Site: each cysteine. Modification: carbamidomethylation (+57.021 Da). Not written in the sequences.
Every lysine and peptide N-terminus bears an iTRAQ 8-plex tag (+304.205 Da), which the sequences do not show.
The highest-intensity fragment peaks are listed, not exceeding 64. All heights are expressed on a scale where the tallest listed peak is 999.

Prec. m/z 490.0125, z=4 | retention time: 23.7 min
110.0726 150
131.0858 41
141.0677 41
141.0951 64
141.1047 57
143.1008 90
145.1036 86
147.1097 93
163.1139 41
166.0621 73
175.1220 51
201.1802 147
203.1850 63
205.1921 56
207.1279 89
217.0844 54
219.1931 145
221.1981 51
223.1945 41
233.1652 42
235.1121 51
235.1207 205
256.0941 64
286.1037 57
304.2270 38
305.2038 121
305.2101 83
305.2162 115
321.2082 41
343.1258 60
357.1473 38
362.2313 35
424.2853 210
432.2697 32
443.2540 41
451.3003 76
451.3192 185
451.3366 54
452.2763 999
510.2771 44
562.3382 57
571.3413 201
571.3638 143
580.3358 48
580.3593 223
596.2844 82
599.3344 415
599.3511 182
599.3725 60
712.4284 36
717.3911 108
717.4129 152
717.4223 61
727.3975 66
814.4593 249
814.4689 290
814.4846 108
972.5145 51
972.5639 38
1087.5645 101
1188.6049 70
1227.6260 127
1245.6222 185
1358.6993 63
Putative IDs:
#1 FFLGTDSAPHEK | 99%
Formula: C76[13C]14H137N21[15N]2O25 | Precursor mass error: -18.2 ppm | Cleavages seen: 10 of 11 | Order taken from the database: D6-S7
Interpreted peaks: 110.07 is imm(H); 305.21 is whole tag; 424.29 is a1; 443.25 is y5++; 451.32 is y1; 452.28 is b1; 562.34 is y2-H2O; 571.36 is a2; 580.36 is y2; 599.35 is b2; 712.43 is b3; 717.42 is y3; 814.47 is y4; 1087.56 is y7; 1188.60 is y8; 1227.63 is y9-H2O; 1245.62 is y9; 1358.70 is y10

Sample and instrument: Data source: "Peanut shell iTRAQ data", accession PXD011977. organism=Arachis hypogaea. Experimental condition: run type: fraction series; material: shell; extract: high-pH reversed-phase peptide fraction; itraq channels: mixed treatment conditions. For digestion, trypsin was used. The peptides were measured on TripleTOF 5600.